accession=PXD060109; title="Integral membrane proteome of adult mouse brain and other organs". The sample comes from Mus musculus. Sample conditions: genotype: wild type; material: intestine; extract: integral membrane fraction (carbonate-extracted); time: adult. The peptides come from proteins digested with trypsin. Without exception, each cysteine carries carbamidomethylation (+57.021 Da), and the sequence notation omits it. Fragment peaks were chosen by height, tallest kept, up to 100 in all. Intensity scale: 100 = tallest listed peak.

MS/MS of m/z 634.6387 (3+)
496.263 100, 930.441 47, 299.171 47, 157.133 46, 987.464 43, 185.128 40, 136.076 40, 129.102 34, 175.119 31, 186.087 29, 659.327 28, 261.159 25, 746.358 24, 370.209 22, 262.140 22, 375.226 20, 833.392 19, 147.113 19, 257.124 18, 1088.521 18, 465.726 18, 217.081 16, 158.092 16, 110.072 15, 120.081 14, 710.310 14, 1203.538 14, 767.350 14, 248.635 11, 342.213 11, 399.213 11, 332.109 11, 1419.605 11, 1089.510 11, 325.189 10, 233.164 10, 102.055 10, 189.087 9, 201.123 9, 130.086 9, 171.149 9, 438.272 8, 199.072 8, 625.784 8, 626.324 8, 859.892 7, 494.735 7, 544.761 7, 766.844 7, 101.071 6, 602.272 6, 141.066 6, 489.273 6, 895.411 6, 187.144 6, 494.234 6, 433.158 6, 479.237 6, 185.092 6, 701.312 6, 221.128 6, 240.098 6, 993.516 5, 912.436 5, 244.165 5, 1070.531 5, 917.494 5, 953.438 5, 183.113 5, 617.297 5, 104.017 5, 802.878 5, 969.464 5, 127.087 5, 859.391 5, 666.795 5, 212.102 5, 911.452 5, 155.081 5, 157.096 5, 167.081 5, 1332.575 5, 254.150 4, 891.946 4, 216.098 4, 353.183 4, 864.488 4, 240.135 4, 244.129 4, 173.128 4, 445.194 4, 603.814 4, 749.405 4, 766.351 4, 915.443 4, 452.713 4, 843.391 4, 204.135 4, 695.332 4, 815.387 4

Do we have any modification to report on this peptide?
No, none to report.

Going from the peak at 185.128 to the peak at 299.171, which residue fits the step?
Measured gap 114.043 versus residue mass 114.043: a match to asparagine (N).

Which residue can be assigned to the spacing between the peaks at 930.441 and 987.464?
The match is glycine (G): gap 57.023, residue mass 57.021.

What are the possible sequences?
#1 LANALSEDTGPSSYPSHR, probability 99%

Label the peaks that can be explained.
y4 (496.26) | y8 (930.44) | b3 (299.17) | a2 (157.13) | y9 (987.46) | b2 (185.13) | immonium Y (136.08) | y1 (175.12) | int AN (186.09) | y5 (659.33) | y6 (746.36) | b4 (370.21) | y7 (833.39) | int ANA (257.12) | y10 (1088.52) | y8 2+ (465.73) | int SE (217.08) | y1-NH3 (158.09) | immonium H (110.07) | y13 2+ (710.31) | y11 (1203.54) | y4 2+ (248.64) | a4 (342.21) | y3 (399.21) | int SED (332.11) | y13 (1419.61) | immonium E (102.06) | int SE-CO (189.09) | int LS (201.12) | int SE-H2O (199.07) | y16 2+ isotope (859.89) | y9 2+ isotope (494.74) | y10 2+ (544.76) | y14 2+ (766.84) | y11 2+ (602.27) | y9 2+ (494.23) | int SEDT (433.16) | y4-NH3 (479.24) | int PS (185.09) | y13-H2O 2+ (701.31) | y8-H2O (912.44) | int LS-H2O (183.11) | y9-H2O (969.46) | int GP-CO (127.09) | y16 2+ (859.39) | y12 2+ (666.80) | int GP (155.08) | int PS-CO (157.10) | int PS-H2O (167.08) | y12 (1332.58) | b4-NH3 (353.18) | int LS-CO (173.13) | int LSED (445.19) | b9 (915.44) | y7-H2O (815.39)

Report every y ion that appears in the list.
y1, y3, y4, y5, y6, y7, y8, y9, y10, y11, y12, y13, y14 and y16.

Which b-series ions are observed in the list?
b2, b3, b4 and b9.